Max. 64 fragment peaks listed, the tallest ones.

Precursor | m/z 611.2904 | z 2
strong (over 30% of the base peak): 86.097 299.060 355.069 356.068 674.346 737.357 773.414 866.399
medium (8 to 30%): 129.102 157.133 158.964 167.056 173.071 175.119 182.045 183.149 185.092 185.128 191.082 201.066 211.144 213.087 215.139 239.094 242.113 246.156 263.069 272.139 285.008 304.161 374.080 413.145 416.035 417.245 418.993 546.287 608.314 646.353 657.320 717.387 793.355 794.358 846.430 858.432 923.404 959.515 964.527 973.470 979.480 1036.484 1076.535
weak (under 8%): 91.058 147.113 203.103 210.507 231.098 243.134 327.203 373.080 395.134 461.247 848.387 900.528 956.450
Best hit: DM(ox)LEAAASLER - 90%
Modified residues: oxidation on M2
Elemental formula: C49H84N14O20S
Calculated mass: 1220.5707 Da
Precursor error: -3.6 ppm
Intensity explained: 14%
Source protein: Copper-exporting P-type ATPase (copA, A0A2K5ANR8)
Residues: 540-550
Assignments:
86.097	immonium L/I
175.119	y1
263.069	b2
304.161	y2
417.245	y3
646.353	y6
717.387	y7
846.430	y8
959.515	y9

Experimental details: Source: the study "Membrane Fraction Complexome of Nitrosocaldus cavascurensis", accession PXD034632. The material is from Candidatus Nitrosocaldus cavascurensis. Enzyme used for proteolysis: trypsin. Data acquired on Q Exactive HF. Multiply charged fragments may be listed at their singly charged m/z, since the data were charge-deconvoluted.